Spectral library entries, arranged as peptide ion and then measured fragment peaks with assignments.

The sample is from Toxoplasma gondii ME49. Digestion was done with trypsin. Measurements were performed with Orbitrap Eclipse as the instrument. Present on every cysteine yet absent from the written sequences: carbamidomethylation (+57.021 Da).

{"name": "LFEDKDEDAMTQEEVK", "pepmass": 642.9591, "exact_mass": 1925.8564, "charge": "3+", "peak_mz": [110.071, 116.071, 120.080, 129.102, 130.086, 136.075, 147.113, 159.077, 173.467, 175.120, 181.498, 201.122, 212.102, 226.119, 230.085, 230.113, 233.165, 244.131, 246.182, 249.124, 258.110, 259.091, 261.160, 262.087, 282.179, 293.139, 337.151, 357.217, 359.158, 375.223, 470.189, 486.258, 488.200, 504.266, 542.224, 553.232, 571.234, 603.312, 614.308, 615.299, 632.328, 634.331, 635.266, 725.412, 732.275, 733.375, 769.850, 816.356, 825.358, 833.864, 834.368, 857.463, 864.415, 907.394, 907.898, 924.568, 925.564, 935.452, 950.383, 975.398, 992.429, 993.429, 1050.489, 1051.472, 1063.465, 1179.523, 1236.608, 1294.549, 1395.873], "rel_int": [68, 73, 844, 492, 96, 219, 300, 81, 86, 137, 156, 91, 124, 152, 114, 175, 999, 105, 317, 85, 108, 149, 308, 236, 86, 93, 147, 99, 111, 173, 140, 127, 297, 263, 143, 129, 132, 201, 99, 226, 262, 169, 112, 107, 135, 865, 136, 129, 231, 172, 227, 143, 432, 110, 369, 195, 340, 219, 116, 224, 151, 176, 170, 159, 276, 184, 122, 206, 112], "assignment": ["", "", "imm F", "y1-H2O", "y1-NH3", "", "y1", "", "", "", "", "", "internal TQ-H2O", "", "", "internal TQ", "a2", "internal DK", "y2", "", "internal QE", "internal EE", "b2", "", "", "", "", "y3-H2O", "internal DKD", "y3", "", "y4-H2O", "b8-NH3^2", "y4", "", "", "", "", "y5-H2O", "y5-NH3", "y5", "", "", "", "", "y6", "", "", "y14-NH3^2", "y14^2", "y14^2 isotope", "", "y7", "y15^2", "", "", "", "y8", "", "b8-NH3", "b8", "b8 isotope", "y9", "", "b9", "y10", "", "y11", ""]}
Reliability: very strong, 99%

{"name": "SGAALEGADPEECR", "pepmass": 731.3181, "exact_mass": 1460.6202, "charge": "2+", "peak_mz": [94.932, 122.344, 127.086, 129.102, 145.060, 171.077, 173.093, 175.119, 185.129, 185.164, 216.098, 242.113, 244.433, 287.135, 335.150, 355.198, 372.227, 400.220, 544.283, 586.284, 594.795, 595.298, 690.289, 749.378, 805.319, 850.424, 876.339, 933.376, 978.489, 1044.402, 1062.415, 1090.534, 1091.529, 1092.533, 1175.495, 1189.577, 1246.592], "rel_int": [25, 34, 36, 51, 95, 94, 41, 101, 56, 56, 366, 57, 47, 256, 101, 59, 72, 95, 108, 58, 277, 705, 999, 94, 120, 119, 99, 543, 63, 71, 463, 100, 308, 316, 203, 105, 54], "assignment": ["", "", "", "", "b2", "", "", "y1", "internal AL", "", "b3", "", "", "b4", "y2", "", "a5", "b5", "", "b7", "", "", "y5", "", "y6", "", "", "y8", "", "y9-H2O", "y9", "", "", "", "y10", "", ""]}
Reliability: very strong, 99%

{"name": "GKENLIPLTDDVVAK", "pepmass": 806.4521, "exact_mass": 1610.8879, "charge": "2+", "peak_mz": [99.378, 104.052, 113.349, 120.080, 129.101, 136.076, 147.112, 155.081, 169.096, 175.118, 181.519, 185.092, 186.123, 197.128, 200.139, 218.150, 297.156, 312.190, 315.165, 317.218, 339.166, 357.176, 396.940, 412.182, 416.283, 427.221, 429.206, 496.241, 497.272, 514.302, 524.235, 525.268, 531.315, 542.246, 542.302, 610.349, 613.317, 627.384, 638.353, 641.313, 655.375, 660.839, 670.860, 684.546, 740.387, 747.386, 765.398, 797.940, 811.433, 835.438, 836.433, 860.480, 957.523, 966.493, 975.442, 1052.511, 1053.506, 1070.607, 1183.690, 1223.615, 1297.727, 1318.663, 1320.670, 1340.713], "rel_int": [19, 26, 21, 28, 112, 45, 58, 36, 31, 51, 127, 26, 73, 28, 30, 61, 46, 32, 43, 56, 43, 114, 30, 51, 36, 55, 67, 34, 43, 36, 41, 68, 38, 90, 55, 73, 44, 99, 52, 154, 165, 52, 56, 36, 101, 59, 41, 46, 52, 58, 59, 38, 999, 37, 41, 43, 50, 188, 35, 42, 52, 70, 109, 40], "assignment": ["", "", "", "", "y1-H2O", "", "y1", "", "b2-NH3", "", "", "", "b2", "", "y2-H2O", "y2", "b3-H2O", "internal PLT", "b3", "y3", "internal ENL-H2O", "internal ENL", "", "b4-NH3", "y4", "internal PLTD", "b4", "", "", "", "", "b5-NH3", "y5", "internal PLTDD", "", "", "", "a6", "b6-NH3", "internal PLTDDV", "b6", "", "", "", "", "y7", "", "precursor-NH3^2", "", "", "", "", "y9", "", "", "", "", "y10", "y11", "", "y12", "", "", ""]}
Reliability: very strong, 99%

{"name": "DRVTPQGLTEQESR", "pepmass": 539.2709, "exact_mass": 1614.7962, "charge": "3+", "peak_mz": [110.071, 112.086, 115.086, 120.081, 129.013, 129.102, 136.075, 143.118, 157.097, 165.102, 173.129, 175.118, 181.498, 203.103, 205.101, 213.087, 226.118, 231.098, 235.107, 262.152, 271.159, 276.135, 276.651, 285.156, 377.698, 391.193, 428.220, 444.257, 454.239, 472.253, 490.300, 502.227, 519.254, 527.597, 564.273, 575.279, 586.329, 630.283, 648.297, 687.400, 697.367, 704.325, 705.319, 726.387, 732.327, 749.346, 754.386, 803.394, 839.477, 845.467, 846.483, 847.442, 862.421, 867.470, 901.441, 902.432, 919.449], "rel_int": [79, 41, 105, 176, 40, 71, 74, 49, 138, 75, 54, 150, 117, 129, 182, 74, 116, 82, 115, 350, 74, 77, 58, 65, 237, 136, 105, 84, 72, 623, 78, 107, 536, 99, 72, 62, 121, 71, 341, 166, 220, 119, 74, 76, 73, 999, 853, 292, 132, 199, 70, 85, 90, 163, 130, 79, 439], "assignment": ["", "imm R-NH3", "", "", "", "", "", "", "", "", "", "y1", "", "internal TE-CO", "", "internal TE-H2O", "internal PQ", "internal TE", "", "y2", "", "", "", "b5^2", "b7^2", "y3", "", "a4", "b4-H2O", "b4", "", "y4-NH3", "y4", "", "y10-NH3^2", "", "", "y5-H2O", "y5", "", "b6", "", "", "a7", "", "y6", "b7", "", "a8", "", "", "", "y7", "b8", "y8-H2O", "y8-NH3", "y8"]}
Reliability: very strong, 99%